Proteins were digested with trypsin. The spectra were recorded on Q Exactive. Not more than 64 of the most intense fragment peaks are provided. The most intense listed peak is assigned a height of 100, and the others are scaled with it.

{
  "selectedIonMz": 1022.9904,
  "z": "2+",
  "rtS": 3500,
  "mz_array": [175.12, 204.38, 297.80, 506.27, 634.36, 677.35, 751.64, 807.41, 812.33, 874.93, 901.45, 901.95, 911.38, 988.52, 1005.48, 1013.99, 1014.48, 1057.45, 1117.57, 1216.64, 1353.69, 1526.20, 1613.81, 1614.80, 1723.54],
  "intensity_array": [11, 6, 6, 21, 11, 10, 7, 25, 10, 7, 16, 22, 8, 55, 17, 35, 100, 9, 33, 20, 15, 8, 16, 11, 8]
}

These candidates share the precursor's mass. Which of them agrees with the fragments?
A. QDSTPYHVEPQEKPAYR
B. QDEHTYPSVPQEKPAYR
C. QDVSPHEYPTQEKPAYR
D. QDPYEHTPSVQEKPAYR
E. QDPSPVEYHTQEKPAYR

Option: A; peptide: QDSTPYHVEPQEKPAYR. Matched b and y ions by option: 12 for A, 6 for B, 4 for C, 4 for D and 4 for E.

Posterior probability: 0.99
Identified fragments: 1014.48 -> precursor-17^2, 988.52 -> y8, 1013.99 -> precursor-18^2, 1117.57 -> y9, 807.41 -> y13^2, 901.95 -> y15^2 M+1, 506.27 -> y4, 1216.64 -> y10, 1613.81 -> y13, 901.45 -> y15^2, 1353.69 -> y11, 175.12 -> y1, 634.36 -> y5, 677.35 -> y11^2, 812.33 -> b7-17, 1057.45 -> b9, 911.38 -> b8-17